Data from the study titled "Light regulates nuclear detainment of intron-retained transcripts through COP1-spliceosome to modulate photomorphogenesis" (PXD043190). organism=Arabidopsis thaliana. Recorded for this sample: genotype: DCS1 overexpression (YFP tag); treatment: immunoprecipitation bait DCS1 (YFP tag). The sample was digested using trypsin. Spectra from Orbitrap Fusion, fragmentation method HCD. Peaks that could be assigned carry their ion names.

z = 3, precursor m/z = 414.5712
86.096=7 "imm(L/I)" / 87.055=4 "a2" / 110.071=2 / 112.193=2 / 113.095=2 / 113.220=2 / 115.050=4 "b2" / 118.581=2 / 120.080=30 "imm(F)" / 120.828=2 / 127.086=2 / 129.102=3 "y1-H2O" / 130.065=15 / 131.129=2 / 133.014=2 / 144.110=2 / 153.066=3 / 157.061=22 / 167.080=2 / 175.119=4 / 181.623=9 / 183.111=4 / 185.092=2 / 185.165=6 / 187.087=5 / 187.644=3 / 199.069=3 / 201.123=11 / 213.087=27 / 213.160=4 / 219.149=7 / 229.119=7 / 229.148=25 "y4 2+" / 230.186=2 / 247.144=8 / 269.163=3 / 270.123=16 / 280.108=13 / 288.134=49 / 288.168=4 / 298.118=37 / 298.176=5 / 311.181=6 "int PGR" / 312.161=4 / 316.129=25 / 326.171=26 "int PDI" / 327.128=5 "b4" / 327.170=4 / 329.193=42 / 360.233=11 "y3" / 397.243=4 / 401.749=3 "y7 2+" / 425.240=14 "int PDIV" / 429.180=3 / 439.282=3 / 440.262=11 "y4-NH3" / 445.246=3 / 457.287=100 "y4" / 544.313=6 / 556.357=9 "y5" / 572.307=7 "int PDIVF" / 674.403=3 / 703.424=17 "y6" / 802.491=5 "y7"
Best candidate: GGPDIVFVPGRK
Est. probability: 99%
Chemical formula: C57H92N16O15
Calculated mass: 1240.6928 Da
Error: -0.8 ppm
Bond coverage: 7 of 11
Precursor neutral mass: 1240.692 Da
Peptide ends: one end was not made by the enzyme
Residues whose order the peaks leave open: P3-D4, G10-K12